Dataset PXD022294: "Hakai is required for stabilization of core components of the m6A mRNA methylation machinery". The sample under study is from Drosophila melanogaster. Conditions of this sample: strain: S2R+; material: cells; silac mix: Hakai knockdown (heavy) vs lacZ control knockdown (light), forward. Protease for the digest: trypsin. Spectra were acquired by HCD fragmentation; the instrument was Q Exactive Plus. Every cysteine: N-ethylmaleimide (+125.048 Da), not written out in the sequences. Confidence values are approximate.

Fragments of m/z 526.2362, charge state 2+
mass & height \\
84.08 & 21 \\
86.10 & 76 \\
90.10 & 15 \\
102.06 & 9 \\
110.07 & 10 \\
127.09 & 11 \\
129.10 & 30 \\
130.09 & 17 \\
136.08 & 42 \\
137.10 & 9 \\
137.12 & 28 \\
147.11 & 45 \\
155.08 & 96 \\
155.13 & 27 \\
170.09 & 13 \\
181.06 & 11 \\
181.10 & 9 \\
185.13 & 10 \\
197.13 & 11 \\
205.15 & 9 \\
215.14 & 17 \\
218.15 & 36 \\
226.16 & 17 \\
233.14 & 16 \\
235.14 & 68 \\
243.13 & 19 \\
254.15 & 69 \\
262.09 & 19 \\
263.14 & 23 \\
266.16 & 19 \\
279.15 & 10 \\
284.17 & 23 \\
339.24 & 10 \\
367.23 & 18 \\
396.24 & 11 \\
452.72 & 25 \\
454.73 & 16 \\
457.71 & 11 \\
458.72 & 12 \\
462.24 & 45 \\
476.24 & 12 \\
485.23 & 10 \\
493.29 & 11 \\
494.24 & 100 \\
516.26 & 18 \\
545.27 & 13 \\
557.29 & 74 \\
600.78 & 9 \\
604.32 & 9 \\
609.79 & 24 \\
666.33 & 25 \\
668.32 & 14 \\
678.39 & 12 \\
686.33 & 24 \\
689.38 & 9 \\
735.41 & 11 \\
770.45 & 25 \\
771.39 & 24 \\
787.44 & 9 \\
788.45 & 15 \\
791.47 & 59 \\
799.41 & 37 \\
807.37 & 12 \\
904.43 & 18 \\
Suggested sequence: M(ox)PCM(ox)TIAK, good
PTMs: oxidation on M1 and oxidation on M4 | Formula: C43H74N10O14S3 | Calculated mass: 1050.4548 Da | Cleavages seen: 4 of 7 | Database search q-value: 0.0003 | Source protein: Heat shock protein 60A (Hsp60A, O02649) | Protein positions: 470-477 | Protein's organism: Drosophila melanogaster | Observed mass: 1050.458 Da | Order not shown by the fragments: C3-I6
Annotation:
y1: 147.11
y2: 218.15
y6: 807.37
y7: 904.43
y7++: 452.72
y1-H2O: 129.10
y1-NH3: 130.09
b2-CH4SO: 181.10
prec-CH4SO++: 494.24
Imm-K-NH3: 84.08
Imm-L/I: 86.10